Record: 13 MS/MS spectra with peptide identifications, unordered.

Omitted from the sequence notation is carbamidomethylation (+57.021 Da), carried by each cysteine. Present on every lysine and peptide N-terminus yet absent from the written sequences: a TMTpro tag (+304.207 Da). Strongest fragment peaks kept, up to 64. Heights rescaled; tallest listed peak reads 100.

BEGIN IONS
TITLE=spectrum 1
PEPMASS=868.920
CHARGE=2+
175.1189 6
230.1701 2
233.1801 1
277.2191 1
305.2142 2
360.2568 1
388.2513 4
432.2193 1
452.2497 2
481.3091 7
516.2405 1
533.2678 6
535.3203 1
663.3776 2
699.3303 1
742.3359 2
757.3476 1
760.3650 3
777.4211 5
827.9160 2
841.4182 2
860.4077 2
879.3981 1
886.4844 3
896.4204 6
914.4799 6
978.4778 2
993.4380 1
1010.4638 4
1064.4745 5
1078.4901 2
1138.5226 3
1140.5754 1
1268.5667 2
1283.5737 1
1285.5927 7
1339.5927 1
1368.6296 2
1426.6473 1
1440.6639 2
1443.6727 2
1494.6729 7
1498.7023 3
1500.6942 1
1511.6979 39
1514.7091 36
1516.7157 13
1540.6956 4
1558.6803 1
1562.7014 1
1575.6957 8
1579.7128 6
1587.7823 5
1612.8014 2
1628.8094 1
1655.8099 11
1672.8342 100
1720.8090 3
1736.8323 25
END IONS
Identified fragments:
ion	m/z
y1	175.1189
y3	432.2193
y4	533.2678
y7	896.4204
y8	1010.4638
y9	1138.5226
y10	1285.5927
b1	452.2497
b4	841.4182
b5	978.4778
y4-NH3	516.2405
y6-NH3	742.3359
y7-NH3	879.3981
y8-NH3	993.4380
y10-NH3	1268.5667
b2-CH4SO	535.3203
b3-CH4SO	663.3776
b4-CH4SO	777.4211
b5-CH4SO	914.4799
b7-CH4SO	1140.5754
precursor-NH3++	860.4077
precursor	1736.8323
whole tag	305.2142
Best match: M[+15.9949]FQNHPETQER
Estimated probability: 0.90

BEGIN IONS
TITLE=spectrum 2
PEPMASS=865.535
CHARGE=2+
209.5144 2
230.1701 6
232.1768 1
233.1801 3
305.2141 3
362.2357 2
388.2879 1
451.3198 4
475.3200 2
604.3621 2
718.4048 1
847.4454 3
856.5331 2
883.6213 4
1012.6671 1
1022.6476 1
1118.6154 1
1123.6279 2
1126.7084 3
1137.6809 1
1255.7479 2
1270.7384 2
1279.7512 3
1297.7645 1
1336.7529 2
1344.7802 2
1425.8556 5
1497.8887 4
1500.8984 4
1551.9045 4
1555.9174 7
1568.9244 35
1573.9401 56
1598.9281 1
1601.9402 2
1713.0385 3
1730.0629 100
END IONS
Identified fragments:
ion	m/z
y1	451.3198
y2	883.6213
y3	1012.6671
y4	1126.7084
y5	1255.7479
b1	362.2357
b2	475.3200
b3	604.3621
b4	718.4048
b5	847.4454
b6	1279.7512
precursor-H2O++	856.5331
precursor	1730.0629
whole tag	305.2141
Best match: GIENEKK
Estimated probability: 0.90

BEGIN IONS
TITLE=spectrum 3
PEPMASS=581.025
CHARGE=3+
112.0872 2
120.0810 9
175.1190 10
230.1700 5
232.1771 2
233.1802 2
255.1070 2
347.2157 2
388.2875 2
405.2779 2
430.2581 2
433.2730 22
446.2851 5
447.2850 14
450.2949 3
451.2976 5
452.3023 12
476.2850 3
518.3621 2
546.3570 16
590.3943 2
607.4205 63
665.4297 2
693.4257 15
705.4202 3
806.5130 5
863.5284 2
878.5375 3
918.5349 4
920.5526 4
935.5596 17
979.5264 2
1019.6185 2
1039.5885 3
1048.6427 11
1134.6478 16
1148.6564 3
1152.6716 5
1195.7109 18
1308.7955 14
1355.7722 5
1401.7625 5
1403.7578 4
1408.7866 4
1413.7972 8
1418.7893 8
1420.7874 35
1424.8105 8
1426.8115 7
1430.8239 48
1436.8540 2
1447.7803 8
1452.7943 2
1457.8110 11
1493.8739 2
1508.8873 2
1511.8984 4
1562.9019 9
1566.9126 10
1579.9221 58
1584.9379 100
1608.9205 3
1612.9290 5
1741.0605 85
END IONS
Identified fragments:
ion	m/z
y1	175.1190
y2	607.4205
y5	878.5375
y6	935.5596
y7	1048.6427
y8	1195.7109
y9	1308.7955
b1	433.2730
b2	546.3570
b3	693.4257
b4	806.5130
b5	863.5284
b6	920.5526
b7	1019.6185
b8	1134.6478
y2-NH3	590.3943
y3-NH3	705.4202
y6-NH3	918.5349
a1	405.2779
a2	518.3621
a3	665.4297
precursor	1741.0605
Imm-R-NH3	112.0872
Imm-F	120.0810
Best match: QIFLGGVDKR
Estimated probability: 0.99

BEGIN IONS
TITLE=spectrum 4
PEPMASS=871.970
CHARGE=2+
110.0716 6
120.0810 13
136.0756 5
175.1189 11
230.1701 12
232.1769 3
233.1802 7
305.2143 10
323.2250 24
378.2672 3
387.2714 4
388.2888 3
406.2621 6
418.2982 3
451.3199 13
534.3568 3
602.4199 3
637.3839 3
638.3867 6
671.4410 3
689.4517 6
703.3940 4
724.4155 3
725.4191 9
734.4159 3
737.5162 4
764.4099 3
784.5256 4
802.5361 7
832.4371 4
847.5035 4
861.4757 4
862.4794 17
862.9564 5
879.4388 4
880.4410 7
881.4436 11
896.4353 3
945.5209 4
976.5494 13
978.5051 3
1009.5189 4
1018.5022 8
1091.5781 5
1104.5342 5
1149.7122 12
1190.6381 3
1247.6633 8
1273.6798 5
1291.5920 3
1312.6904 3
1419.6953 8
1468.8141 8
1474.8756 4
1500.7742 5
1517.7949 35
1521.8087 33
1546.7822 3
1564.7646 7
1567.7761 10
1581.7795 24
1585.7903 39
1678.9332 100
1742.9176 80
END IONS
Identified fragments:
ion	m/z
y1	175.1189
y3	387.2714
y6	734.4159
y7	847.5035
y8	976.5494
y9	1091.5781
y10	1190.6381
b1	406.2621
b5	896.4353
b6	1009.5189
y11-CH4SO	1273.6798
b4-CH4SO	703.3940
b5-CH4SO	832.4371
b6-CH4SO	945.5209
a1	378.2672
precursor-H2O++	862.9564
Imm-F	120.0810
whole tag	305.2143
Best match: TM[+15.9949]VDELFAEIVR
Estimated probability: 0.90

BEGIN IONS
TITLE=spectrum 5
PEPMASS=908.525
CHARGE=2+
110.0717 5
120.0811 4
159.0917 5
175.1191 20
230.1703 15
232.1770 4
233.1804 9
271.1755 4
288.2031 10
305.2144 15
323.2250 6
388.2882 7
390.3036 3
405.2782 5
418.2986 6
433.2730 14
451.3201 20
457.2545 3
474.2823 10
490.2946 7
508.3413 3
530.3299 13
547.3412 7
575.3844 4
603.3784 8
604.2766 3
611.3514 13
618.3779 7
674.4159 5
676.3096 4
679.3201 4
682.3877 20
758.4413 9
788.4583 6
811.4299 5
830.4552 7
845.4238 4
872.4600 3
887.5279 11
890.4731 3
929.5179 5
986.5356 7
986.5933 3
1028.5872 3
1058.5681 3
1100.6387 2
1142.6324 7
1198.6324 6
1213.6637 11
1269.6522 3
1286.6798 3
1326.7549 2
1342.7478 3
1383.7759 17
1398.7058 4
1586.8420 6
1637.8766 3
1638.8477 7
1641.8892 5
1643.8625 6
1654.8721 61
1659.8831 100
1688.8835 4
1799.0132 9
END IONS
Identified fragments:
ion	m/z
y1	175.1191
y2	288.2031
y3	474.2823
y6	830.4552
y7	929.5179
y8	1028.5872
y9	1142.6324
y10	1213.6637
y11	1326.7549
y12	1383.7759
b1	433.2730
b2	490.2946
b3	603.3784
b4	674.4159
b5	788.4583
b6	887.5279
b7	986.5933
b8	1100.6387
y2-NH3	271.1755
y3-NH3	457.2545
a1	405.2782
a3	575.3844
Imm-W	159.0917
whole tag	305.2144
Best match: QGLANVVNLEWLR
Estimated probability: 0.99

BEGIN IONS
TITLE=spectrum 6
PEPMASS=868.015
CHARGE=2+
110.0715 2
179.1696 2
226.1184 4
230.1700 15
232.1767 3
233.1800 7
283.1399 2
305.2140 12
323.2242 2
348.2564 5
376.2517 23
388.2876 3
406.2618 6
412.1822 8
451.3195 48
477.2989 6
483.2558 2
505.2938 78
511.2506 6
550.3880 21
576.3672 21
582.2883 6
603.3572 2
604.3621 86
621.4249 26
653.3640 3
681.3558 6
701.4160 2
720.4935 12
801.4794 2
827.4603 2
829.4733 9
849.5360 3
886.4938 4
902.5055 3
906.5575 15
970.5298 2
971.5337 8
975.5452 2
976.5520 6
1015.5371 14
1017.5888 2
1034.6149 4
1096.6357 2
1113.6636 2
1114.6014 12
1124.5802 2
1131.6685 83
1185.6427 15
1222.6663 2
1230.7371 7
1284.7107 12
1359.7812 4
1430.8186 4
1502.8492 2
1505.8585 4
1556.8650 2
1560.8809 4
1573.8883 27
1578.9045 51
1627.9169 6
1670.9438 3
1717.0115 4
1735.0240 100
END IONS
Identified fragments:
ion	m/z
y1	451.3195
y2	550.3880
y3	621.4249
y4	720.4935
y5	849.5360
y6	906.5575
y7	1034.6149
y8	1131.6685
y9	1230.7371
y10	1359.7812
b1	376.2517
b2	505.2938
b3	604.3621
b4	701.4160
b5	829.4733
b6	886.4938
b7	1015.5371
b8	1114.6014
b9	1185.6427
b10	1284.7107
y7-NH3	1017.5888
y8-H2O	1113.6636
a1	348.2564
a2	477.2989
a3	576.3672
a5	801.4794
precursor	1735.0240
internal PQ	226.1184
internal PQG	283.1399
internal PQGE	412.1822
internal PQGEV	511.2506
internal PQGEVA	582.2883
whole tag	305.2140
Best match: AEVPQGEVAVK
Estimated probability: 0.99

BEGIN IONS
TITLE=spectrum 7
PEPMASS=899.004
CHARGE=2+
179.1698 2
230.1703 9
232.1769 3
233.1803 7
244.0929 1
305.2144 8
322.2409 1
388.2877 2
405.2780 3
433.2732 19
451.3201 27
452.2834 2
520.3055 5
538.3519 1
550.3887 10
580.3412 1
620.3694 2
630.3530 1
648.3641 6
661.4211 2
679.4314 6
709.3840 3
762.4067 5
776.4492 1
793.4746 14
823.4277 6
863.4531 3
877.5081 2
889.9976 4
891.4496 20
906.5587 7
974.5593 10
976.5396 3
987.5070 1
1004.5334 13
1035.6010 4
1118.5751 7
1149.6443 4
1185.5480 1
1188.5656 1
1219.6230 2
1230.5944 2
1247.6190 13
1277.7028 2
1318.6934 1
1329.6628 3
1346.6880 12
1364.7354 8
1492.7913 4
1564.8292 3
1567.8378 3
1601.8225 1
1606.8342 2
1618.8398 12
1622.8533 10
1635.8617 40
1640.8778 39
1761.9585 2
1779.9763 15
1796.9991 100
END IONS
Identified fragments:
ion	m/z
y1	451.3201
y2	550.3887
y3	679.4314
y4	793.4746
y5	906.5587
y6	1035.6010
y7	1149.6443
y8	1277.7028
y9	1364.7354
b1	433.2732
b2	520.3055
b3	648.3641
b4	762.4067
b5	891.4496
b6	1004.5334
b7	1118.5751
b8	1247.6190
b9	1346.6880
y3-H2O	661.4211
y4-NH3	776.4492
b3-H2O	630.3530
b6-NH3	987.5070
b8-NH3	1230.5944
b9-NH3	1329.6628
a1	405.2780
a3	620.3694
a5	863.4531
a6	976.5396
a8	1219.6230
a9	1318.6934
precursor-H2O++	889.9976
precursor	1796.9991
internal NE	244.0929
whole tag	305.2144
Best match: QSQNEINEVK
Estimated probability: 0.99

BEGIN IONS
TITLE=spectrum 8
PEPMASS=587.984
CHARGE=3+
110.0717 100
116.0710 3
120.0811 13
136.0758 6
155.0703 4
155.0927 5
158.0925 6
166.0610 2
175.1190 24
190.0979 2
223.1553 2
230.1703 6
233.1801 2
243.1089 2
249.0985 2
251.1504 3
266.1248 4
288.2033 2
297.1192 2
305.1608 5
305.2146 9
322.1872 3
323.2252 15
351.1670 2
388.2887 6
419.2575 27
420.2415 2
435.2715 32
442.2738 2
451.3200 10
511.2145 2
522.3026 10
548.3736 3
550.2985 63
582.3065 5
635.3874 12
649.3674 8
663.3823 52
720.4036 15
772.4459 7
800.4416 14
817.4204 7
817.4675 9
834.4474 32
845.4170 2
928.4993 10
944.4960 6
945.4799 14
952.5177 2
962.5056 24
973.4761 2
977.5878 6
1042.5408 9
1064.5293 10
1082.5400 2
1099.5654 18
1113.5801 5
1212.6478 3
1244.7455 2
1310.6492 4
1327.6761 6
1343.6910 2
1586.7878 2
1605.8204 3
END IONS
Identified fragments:
ion	m/z
y1	175.1190
y2	322.1872
y3	435.2715
y5	649.3674
y6	720.4036
y7	834.4474
y8	962.5056
y9	1099.5654
y11	1343.6910
b1	419.2575
b2	550.2985
b3	663.3823
b4	800.4416
b5	928.4993
b6	1042.5408
b7	1113.5801
b8	1212.6478
b9	1327.6761
y1-NH3	158.0925
y2-NH3	305.1608
y7-NH3	817.4204
y8-H2O	944.4960
y8-NH3	945.4799
y9-NH3	1082.5400
b9-NH3	1310.6492
a2	522.3026
a3	635.3874
a4	772.4459
precursor-NH3+++	582.3065
internal LH-CO	223.1553
internal QN	243.1089
internal LH	251.1504
internal HQ	266.1248
Imm-H	110.0717
Imm-F	120.0811
whole tag	305.2146
Best match: NMLHQNAVDLFR
Estimated probability: 0.99

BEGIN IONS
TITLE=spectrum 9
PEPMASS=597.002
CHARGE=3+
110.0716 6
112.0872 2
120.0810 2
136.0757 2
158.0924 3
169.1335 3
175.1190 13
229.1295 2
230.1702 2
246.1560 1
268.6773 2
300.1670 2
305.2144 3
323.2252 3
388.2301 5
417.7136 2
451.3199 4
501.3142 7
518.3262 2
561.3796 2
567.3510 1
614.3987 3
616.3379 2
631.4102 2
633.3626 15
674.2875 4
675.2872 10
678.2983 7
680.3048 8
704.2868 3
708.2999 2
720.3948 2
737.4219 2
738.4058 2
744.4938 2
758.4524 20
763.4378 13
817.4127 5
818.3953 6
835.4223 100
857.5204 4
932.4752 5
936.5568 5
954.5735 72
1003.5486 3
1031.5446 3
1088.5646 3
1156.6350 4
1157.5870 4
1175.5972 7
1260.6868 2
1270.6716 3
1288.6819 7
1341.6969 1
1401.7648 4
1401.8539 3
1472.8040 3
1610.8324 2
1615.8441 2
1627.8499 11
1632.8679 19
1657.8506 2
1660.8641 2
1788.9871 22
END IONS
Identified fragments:
ion	m/z
y1	175.1190
y2	246.1560
y4	388.2301
y5	501.3142
y6	614.3987
y8	758.4524
y9	857.5204
y10	954.5735
y12	1156.6350
b3	633.3626
b4	720.3948
b5	835.4223
b6	932.4752
b7	1031.5446
b8	1088.5646
b9	1175.5972
b10	1288.6819
b11	1401.7648
b12	1472.8040
y1-NH3	158.0924
y2-NH3	229.1295
y3-NH3	300.1670
y10-H2O	936.5568
b3-NH3	616.3379
b5-H2O	817.4127
b5-NH3	818.3953
b9-H2O	1157.5870
b10-H2O	1270.6716
a7	1003.5486
a10	1260.6868
precursor	1788.9871
internal PVGSLL	567.3510
Imm-R-NH3	112.0872
whole tag	305.2144
Best match: RGDSDPVGSLLAAAR
Estimated probability: 0.99

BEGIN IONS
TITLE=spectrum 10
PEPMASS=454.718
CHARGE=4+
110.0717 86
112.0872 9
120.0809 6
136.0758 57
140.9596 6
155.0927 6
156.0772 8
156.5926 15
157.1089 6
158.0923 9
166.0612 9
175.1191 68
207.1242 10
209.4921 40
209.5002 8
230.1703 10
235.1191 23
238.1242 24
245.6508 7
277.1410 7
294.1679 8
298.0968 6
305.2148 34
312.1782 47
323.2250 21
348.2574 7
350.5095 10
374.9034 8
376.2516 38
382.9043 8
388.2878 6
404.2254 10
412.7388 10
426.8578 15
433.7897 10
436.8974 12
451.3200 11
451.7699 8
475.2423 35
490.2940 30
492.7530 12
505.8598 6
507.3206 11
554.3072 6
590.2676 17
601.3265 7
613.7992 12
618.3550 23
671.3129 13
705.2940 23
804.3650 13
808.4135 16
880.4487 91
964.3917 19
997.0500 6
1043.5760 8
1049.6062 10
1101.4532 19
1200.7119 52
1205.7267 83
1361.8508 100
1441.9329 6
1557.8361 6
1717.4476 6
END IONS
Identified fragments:
ion	m/z
y1	175.1191
y2	312.1782
y2++	156.5926
y3	475.2423
y3++	238.1242
y4	590.2676
y5	705.2940
y6	804.3650
y7	964.3917
y8	1101.4532
b1	376.2516
b2	490.2940
b3	618.3550
b8++	613.7992
b9++	671.3129
y1-H2O	157.1089
y1-NH3	158.0923
y2-H2O	294.1679
b3-NH3	601.3265
a1	348.2574
internal PH-CO	207.1242
internal PH	235.1191
internal HC	298.0968
Imm-H	110.0717
Imm-R-NH3	112.0872
Imm-Y	136.0758
whole tag	305.2148
Best match: ANQPHCVDDYHR
Estimated probability: 0.99

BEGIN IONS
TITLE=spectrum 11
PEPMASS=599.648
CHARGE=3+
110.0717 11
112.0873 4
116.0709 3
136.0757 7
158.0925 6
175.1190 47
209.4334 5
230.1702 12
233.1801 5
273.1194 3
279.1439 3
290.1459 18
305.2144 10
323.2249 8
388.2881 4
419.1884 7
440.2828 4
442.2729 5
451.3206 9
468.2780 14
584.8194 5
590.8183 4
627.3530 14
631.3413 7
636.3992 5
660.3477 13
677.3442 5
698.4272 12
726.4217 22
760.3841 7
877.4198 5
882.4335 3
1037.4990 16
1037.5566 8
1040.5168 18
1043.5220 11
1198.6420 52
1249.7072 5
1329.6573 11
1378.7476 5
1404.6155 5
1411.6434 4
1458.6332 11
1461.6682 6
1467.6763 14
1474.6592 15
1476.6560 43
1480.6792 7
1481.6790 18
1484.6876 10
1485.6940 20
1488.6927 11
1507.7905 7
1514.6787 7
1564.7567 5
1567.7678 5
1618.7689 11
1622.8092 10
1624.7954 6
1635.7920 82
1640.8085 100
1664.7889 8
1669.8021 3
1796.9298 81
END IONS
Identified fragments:
ion	m/z
y1	175.1190
y2	290.1459
y3	419.1884
y6	1037.5566
y8	1329.6573
b1	468.2780
b2	631.3413
b3	760.3841
b5	1249.7072
b6	1378.7476
b7	1507.7905
b8	1622.8092
y1-NH3	158.0925
y2-NH3	273.1194
a1	440.2828
precursor	1796.9298
Imm-R-NH3	112.0873
Imm-Y	136.0757
whole tag	305.2144
Best match: YYEGKEEDR
Estimated probability: 0.99

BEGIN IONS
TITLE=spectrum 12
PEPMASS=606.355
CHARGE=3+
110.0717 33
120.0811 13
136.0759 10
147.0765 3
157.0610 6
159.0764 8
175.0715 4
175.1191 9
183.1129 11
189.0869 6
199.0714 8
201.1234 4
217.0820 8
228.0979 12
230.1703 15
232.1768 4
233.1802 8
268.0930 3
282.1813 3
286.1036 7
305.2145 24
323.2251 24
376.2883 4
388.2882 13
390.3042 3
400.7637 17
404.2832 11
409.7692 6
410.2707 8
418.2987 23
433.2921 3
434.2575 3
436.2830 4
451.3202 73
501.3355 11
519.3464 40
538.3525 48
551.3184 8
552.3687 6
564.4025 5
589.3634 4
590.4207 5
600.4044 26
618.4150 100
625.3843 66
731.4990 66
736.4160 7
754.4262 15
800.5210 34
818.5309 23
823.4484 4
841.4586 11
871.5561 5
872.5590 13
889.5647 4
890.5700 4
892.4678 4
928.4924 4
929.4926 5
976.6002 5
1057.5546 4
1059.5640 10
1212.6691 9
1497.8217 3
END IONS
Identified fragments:
ion	m/z
y1	451.3202
y2	538.3525
y3	625.3843
y4	754.4262
y5	841.4586
y6	928.4924
b1	418.2987
b2	519.3464
b3	618.4150
b4	731.4990
b5	818.5309
b6	889.5647
b7	976.6002
y4-H2O	736.4160
y5-H2O	823.4484
b2-H2O	501.3355
b3-H2O	600.4044
b5-H2O	800.5210
b6-H2O	871.5561
a1	390.3042
a3	590.4207
internal SS-CO	147.0765
internal SS-H2O	157.0610
internal SA	159.0764
internal SS	175.0715
internal TV-H2O	183.1129
internal SE-CO	189.0869
internal SE-H2O	199.0714
internal TV	201.1234
internal SE	217.0820
whole tag	305.2145
Best match: LTVLSASSESSK
Estimated probability: 0.99

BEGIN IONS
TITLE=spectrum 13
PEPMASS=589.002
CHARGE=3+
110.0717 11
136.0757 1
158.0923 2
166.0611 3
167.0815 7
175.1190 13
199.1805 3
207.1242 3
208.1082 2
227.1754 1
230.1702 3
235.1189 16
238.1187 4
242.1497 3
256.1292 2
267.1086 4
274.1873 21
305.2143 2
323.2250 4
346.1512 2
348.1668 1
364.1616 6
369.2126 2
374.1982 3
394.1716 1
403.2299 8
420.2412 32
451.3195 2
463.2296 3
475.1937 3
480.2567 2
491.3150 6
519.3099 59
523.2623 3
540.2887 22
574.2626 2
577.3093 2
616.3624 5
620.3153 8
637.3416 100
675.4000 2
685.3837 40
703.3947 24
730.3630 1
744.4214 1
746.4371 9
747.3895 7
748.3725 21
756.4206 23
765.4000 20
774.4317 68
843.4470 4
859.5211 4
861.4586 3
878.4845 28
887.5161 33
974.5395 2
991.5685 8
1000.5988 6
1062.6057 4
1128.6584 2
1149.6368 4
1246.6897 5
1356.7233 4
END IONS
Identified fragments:
ion	m/z
y1	175.1190
y2	274.1873
y3	403.2299
y4	540.2887
y5	637.3416
y6	765.4000
y7	878.4845
y8	991.5685
y9	1062.6057
y10	1149.6368
y11	1246.6897
b1	420.2412
b2	519.3099
b3	616.3624
b4	703.3947
b5	774.4317
b6	887.5161
b7	1000.5988
b8	1128.6584
y1-NH3	158.0923
y4-NH3	523.2623
y5-NH3	620.3153
y6-H2O	747.3895
y6-NH3	748.3725
y6-H2O++	374.1982
y7-NH3	861.4586
y8-NH3	974.5395
b4-H2O	685.3837
b5-H2O	756.4206
a2	491.3150
a4	675.4000
a5	746.4371
a6	859.5211
internal LL-CO	199.1805
internal PH-CO	207.1242
internal LL	227.1754
internal PH	235.1189
internal PSA-H2O	238.1187
internal LQ	242.1497
internal PSA	256.1292
internal HE	267.1086
internal PHE-H2O	346.1512
internal PHE	364.1616
internal PSAL	369.2126
internal PHEV	463.2296
Imm-H	110.0717
whole tag	305.2143
Best match: DVPSALLQPHEVR
Estimated probability: 0.99

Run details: The sample was obtained from Python bivittatus. Digest: trypsin. For these measurements the instrument was Q Exactive HF-X. Fragment peaks have been charge-reduced to 1+ wherever their charge could be determined.